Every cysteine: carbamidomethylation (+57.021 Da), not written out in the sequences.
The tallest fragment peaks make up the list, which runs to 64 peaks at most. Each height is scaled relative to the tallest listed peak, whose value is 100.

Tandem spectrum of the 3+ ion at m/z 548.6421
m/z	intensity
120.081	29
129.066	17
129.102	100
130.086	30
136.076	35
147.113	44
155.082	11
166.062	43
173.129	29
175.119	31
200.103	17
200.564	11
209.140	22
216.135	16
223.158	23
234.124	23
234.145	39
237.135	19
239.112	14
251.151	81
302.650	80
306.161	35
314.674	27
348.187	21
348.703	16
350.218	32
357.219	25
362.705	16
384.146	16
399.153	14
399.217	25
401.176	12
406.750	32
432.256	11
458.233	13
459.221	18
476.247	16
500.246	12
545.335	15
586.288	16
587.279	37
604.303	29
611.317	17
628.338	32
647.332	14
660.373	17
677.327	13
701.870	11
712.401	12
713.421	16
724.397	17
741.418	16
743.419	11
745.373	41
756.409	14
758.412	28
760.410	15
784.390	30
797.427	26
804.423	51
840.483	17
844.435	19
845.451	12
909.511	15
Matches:
* KLDRDIVSIQQNSK [near certain]
Mods: none
Chemical formula: C69H122N22O24
Precursor error: +2.6 ppm
Matched intensity: 49%
Cleavages seen: 11 of 13
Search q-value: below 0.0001
Protein: Hypothetical transcript (A0A087W213)
Measured neutral mass: 1642.904 Da
Fragment ions:
120.081	29	?
129.066	17	?
129.102	100	y1-H2O
130.086	30	y1-NH3
136.076	35	?
147.113	44	y1
155.082	11	?
166.062	43	?
173.129	29	?
175.119	31	?
200.103	17	?
200.564	11	?
209.140	22	?
216.135	16	y2-H2O
223.158	23	?
234.124	23	?
234.145	39	y2
237.135	19	?
239.112	14	?
251.151	81	?
302.650	80	y5++
306.161	35	b5-NH3++
314.674	27	b5++
348.187	21	y3
348.703	16	?
350.218	32	?
357.219	25	b3
362.705	16	b6-NH3++
384.146	16	?
399.153	14	?
399.217	25	?
401.176	12	?
406.750	32	?
432.256	11	?
458.233	13	y4-H2O
459.221	18	y4-NH3
476.247	16	y4
500.246	12	internal-LDRD
545.335	15	?
586.288	16	y5-H2O
587.279	37	y5-NH3
604.303	29	y5
611.317	17	b5-NH3
628.338	32	b5
647.332	14	?
660.373	17	?
677.327	13	?
701.870	11	y12++
712.401	12	?
713.421	16	?
724.397	17	b6-NH3
741.418	16	b6
743.419	11	?
745.373	41	?
756.409	14	?
758.412	28	y13++
760.410	15	?
784.390	30	?
797.427	26	?
804.423	51	y7
840.483	17	b7
844.435	19	?
845.451	12	?
909.511	15	b8-H2O

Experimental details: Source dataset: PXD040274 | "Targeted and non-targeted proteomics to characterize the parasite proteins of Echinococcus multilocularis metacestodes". Taxonomy: Echinococcus multilocularis. The sample: material: metacestode vesicle tissue; method: nanoLC C18, Q Exactive, data-dependent label-free. Protein cleavage by trypsin. Ions fragmented via HCD.